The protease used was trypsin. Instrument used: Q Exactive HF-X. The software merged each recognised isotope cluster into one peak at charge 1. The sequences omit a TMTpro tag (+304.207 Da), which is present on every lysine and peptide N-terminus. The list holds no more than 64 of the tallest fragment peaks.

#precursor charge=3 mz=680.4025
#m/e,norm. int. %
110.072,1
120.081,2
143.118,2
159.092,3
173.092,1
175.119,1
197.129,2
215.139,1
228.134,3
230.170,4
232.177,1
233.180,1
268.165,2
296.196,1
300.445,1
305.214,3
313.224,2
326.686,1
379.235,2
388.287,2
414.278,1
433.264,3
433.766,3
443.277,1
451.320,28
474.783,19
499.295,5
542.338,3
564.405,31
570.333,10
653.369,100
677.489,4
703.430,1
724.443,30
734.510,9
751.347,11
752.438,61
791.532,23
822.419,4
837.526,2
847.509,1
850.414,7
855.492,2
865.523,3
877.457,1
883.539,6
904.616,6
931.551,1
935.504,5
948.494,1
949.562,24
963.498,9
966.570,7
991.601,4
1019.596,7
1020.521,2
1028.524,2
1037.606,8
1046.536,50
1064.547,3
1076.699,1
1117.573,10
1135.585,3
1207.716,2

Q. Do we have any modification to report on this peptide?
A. Yes, it carries phosphorylation on T4.

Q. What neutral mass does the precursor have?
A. Neutral mass: 2038.186 Da; formula: (m/z − 1.00728) × 3.

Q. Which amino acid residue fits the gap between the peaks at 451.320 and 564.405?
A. The gap comes to 113.085. The residue that fits is leucine or isoleucine (L/I), residue mass 113.084.

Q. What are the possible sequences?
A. {"HGAT(+79.97)VLTALGGILK": "99%"}

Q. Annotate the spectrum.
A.
653.369 → b4-H3PO4+
752.438 → b5-H3PO4+
1046.536 → b7-H2O+
564.405 → y2+
451.320 → y1+
791.532 → y5+
751.347 → b4+
570.333 → b3+
1117.573 → b8-H2O+
734.510 → y4+
963.498 → b6+
1037.606 → b8-H3PO4+
850.414 → b5+
966.570 → b7-H3PO4+
904.616 → y6+
935.504 → a6+
499.295 → b2+
677.489 → y3+
822.419 → a5+
1135.585 → b8+
228.134 → LGG internal
433.766 → b6-H3PO4++ isotope
305.214 → tag ion
433.264 → b6-H3PO4++
865.523 → b6-H3PO4+
1064.547 → b7+
542.338 → a3+
197.129 → LT-H2O internal
1207.716 → b10-H3PO4+
110.072 → immonium H
414.278 → a1+
1076.699 → y8+
173.092 → TA internal
215.139 → LT internal

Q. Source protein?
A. Myoglobin (MB, P02144), residues 65 to 78.

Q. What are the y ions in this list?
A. y1, y2, y3, y4, y5, y6 and y8.

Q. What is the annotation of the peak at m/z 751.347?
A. Peak m/z 751.347 -> b4+: the first 4 residues (HGAT), charge 1+.

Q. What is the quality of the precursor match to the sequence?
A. Compared with the calculated m/z (680.4018), the error amounts to +1.0 ppm.